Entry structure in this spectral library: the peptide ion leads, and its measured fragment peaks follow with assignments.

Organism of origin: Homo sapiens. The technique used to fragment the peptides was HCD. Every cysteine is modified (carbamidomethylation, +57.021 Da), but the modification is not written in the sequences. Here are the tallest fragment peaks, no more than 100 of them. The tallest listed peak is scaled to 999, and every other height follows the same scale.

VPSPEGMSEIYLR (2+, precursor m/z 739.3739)
110.072: 44
113.072: 49
120.081: 20
126.055: 19
129.102: 21
136.076: 73 = imm(Y)
157.098: 170 = int(PS-CO)
158.093: 24 = y1-NH3+
159.092: 10
161.075: 25 = int(GM-CO)
167.082: 80 = int(PS-H2O)
169.134: 179 = a2+
175.120: 171 = y1+
185.093: 267 = int(PS)
189.069: 18 = int(GM)
189.087: 11 = int(SE-CO)
195.077: 22
197.129: 209 = b2+
199.072: 25 = int(SE-H2O)
199.108: 181 = int(PE-CO)
199.181: 153
215.103: 23
217.082: 33 = int(SE)
227.103: 256 = int(PE)
227.176: 109
246.157: 21
249.161: 51 = int(IY-CO)
254.150: 10
266.151: 22 = b3-H2O+
271.177: 26 = y2-NH3+
277.155: 27 = int(IY)
284.125: 195 = int(PEG)
284.161: 155 = b3+
288.204: 49 = y2+
296.125: 81 = int(SPE-H2O)
301.152: 20
306.157: 10
314.136: 36 = int(SPE)
330.167: 26 = int(SEI)
339.168: 40
353.148: 11
371.158: 28 = int(SPEG)
381.142: 11
383.193: 22
387.133: 20
387.171: 28
405.144: 20 = int(EGMS)
411.189: 59 = int(PSPE)
415.166: 45 = int(PEGM)
416.262: 11
426.200: 22
434.240: 33 = y3-NH3+
451.267: 106 = y3+
482.190: 18
484.185: 20
502.199: 25 = int(PEGMS)
510.262: 16 = b5+
523.253: 18
529.347: 17
564.352: 184 = y4+
588.790: 63 = y10-H2O++
597.797: 999 = y10++
599.256: 25
610.316: 20
613.232: 21
631.242: 30 = int(PEGMSE)
632.311: 97 = y11-H2O++
641.313: 168 = y11++
689.840: 299 = y12++
693.395: 95 = y5+
744.324: 22
762.421: 10 = y6-H2O+
780.426: 332 = y6+
813.349: 11
852.457: 164
863.447: 60
907.391: 18
911.469: 142 = y7+
914.397: 10 = b9+
950.476: 21 = y8-H2O+
968.490: 739 = y8+
1079.519: 52 = y9-H2O+
1097.533: 338 = y9+
1107.521: 25
1176.583: 21 = y10-H2O+
1177.576: 21 = y10-H2O+ isotope
1194.586: 719 = y10+
1212.585: 34
1213.578: 51
1263.605: 28 = y11-H2O+
1281.618: 491 = y11+
1291.621: 28
1294.612: 30
1361.673: 11
1378.670: 210 = y12+
How sure: firm

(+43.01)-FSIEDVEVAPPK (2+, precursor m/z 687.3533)
102.055: 13 = imm(E)
110.071: 11
120.081: 284 = imm(F)
129.102: 34 = y1-H2O+
130.086: 15 = y1-NH3+
143.118: 11
147.113: 47 = y1+
155.538: 11
163.086: 281 = a1+
169.097: 34 = int(AP)
173.128: 121 = int(SI-CO)
175.119: 19
191.081: 182 = b1+
195.112: 20 = int(PP)
200.139: 19
201.123: 78 = int(SI)
207.113: 24
213.123: 13
215.102: 17 = int(DV)
215.139: 21 = int(IE-CO)
217.097: 44
226.156: 29 = y2-H2O+
227.065: 10 = int(ED-H2O)
228.133: 11
229.119: 32 = int(VE)
235.108: 39
243.134: 19 = int(IE)
244.165: 256 = y2+
245.077: 23 = int(ED)
250.119: 16 = a2+
260.103: 146 = b2-H2O+
278.113: 142 = b2+
298.140: 20
300.154: 14 = int(EVA)
302.187: 18
323.208: 29 = y3-H2O+
326.136: 11 = int(EDV-H2O)
330.168: 30 = int(SIE)
341.218: 999 = y3+
342.189: 11
344.145: 55 = int(EDV)
345.192: 64
358.161: 47 = int(IED)
363.203: 21 = a3+
373.187: 104 = b3-H2O+
391.197: 44 = b3+
412.255: 164 = y4+
427.182: 17
429.234: 15
443.215: 13 = int(DVEV)
445.193: 52 = int(SIED)
455.176: 17
473.187: 49 = int(EDVE)
511.322: 26 = y5+
520.240: 26 = b4+
544.222: 11
544.258: 11
554.246: 12
572.256: 24
592.261: 11
635.265: 51 = b5+
640.365: 44 = y6+
673.299: 21
685.345: 12
718.334: 15
734.337: 37 = b6+
739.437: 58 = y7+
831.416: 13
854.464: 100 = y8+
863.385: 17 = b7+
917.444: 11
944.508: 21
976.091: 16
983.503: 139 = y9+
1029.465: 11
1043.577: 13
1096.586: 12 = y10+
1183.615: 43 = y11+
How sure: firm

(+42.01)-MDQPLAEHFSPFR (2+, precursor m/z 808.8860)
110.072: 77 = imm(H)
120.082: 168 = imm(F)
129.067: 29
129.103: 20
133.062: 314
136.077: 211
146.064: 174 = a1+
147.115: 18
157.135: 24 = int(LA-CO)
158.094: 23 = y1-NH3+
174.060: 344 = b1+
175.121: 204 = y1+
183.151: 182 = int(PL-CO)
184.073: 27
185.130: 31 = int(LA)
185.166: 20
199.109: 26
201.107: 21
201.125: 34
207.115: 201 = int(FS-CO)
209.058: 28
211.146: 135 = int(PL)
217.136: 19
226.084: 193
227.068: 21
227.104: 69
229.120: 178
232.064: 19
235.110: 93 = int(FS)
244.095: 646 = int(DQ)
261.126: 21
278.117: 19
282.184: 123 = int(PLA)
283.151: 19
285.137: 25 = int(HF)
289.088: 291 = b2+
294.955: 35
298.214: 33
306.115: 138
311.141: 33
314.735: 18
317.027: 18
322.182: 21
338.144: 23
342.205: 89
356.149: 87
395.708: 118 = y6++
399.136: 34 = b3-H2O+
402.219: 37 = y3-NH3+
409.213: 23
411.227: 111 = int(PLAE)
417.149: 225 = b3+
419.244: 261 = y3+
455.220: 29
457.927: 18
478.227: 28
495.744: 66 = y8++
496.254: 26
506.278: 442 = y4+
507.088: 19
514.201: 209 = b4+
515.198: 24
548.293: 27
552.288: 26 = y9++
552.791: 31 = y9++ isotope
600.818: 435 = y10++
610.320: 35
610.824: 39
627.287: 31 = b5+
647.330: 30
653.347: 451 = y5+
655.843: 219 = y11-H2O++
656.338: 306 = y11-NH3++
659.324: 38
765.420: 99
773.382: 24 = y6-NH3+
790.407: 768 = y6+
862.420: 125
901.428: 43
903.493: 30
919.450: 395 = y7+
930.466: 25
936.482: 98
964.428: 71 = b8+
990.483: 524 = y8+
993.548: 70
1000.391: 24
1001.373: 26
1061.615: 32
1103.578: 254 = y9+
1122.569: 30
1164.580: 247
1182.595: 27
1183.618: 24
1198.549: 26
1200.629: 999 = y10+
1201.197: 25
1219.626: 114
1221.619: 27
1563.832: 24
How sure: firm